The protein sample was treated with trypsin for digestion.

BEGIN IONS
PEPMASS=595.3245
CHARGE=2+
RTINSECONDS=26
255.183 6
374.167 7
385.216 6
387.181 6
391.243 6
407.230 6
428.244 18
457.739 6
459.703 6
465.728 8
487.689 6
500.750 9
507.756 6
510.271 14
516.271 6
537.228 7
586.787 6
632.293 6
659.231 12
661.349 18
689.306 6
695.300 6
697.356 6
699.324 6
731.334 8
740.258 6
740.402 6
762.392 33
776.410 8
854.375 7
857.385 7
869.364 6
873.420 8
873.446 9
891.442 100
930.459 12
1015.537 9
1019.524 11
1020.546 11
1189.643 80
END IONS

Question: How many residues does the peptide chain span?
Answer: Peptide length = 10 residues.

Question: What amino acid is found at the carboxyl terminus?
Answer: That is lysine (K).

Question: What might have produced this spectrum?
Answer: [Carbamidomethyl]-LKETSENALK
Reliability: fairly high
Other possibilities: -

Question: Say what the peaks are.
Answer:
y6	661.349
y7	762.392
y8	891.442
y9	1019.524
y9^2	510.271
b3	428.244
b8	930.459
b8^2	465.728
y8-18	873.420
prec	1189.643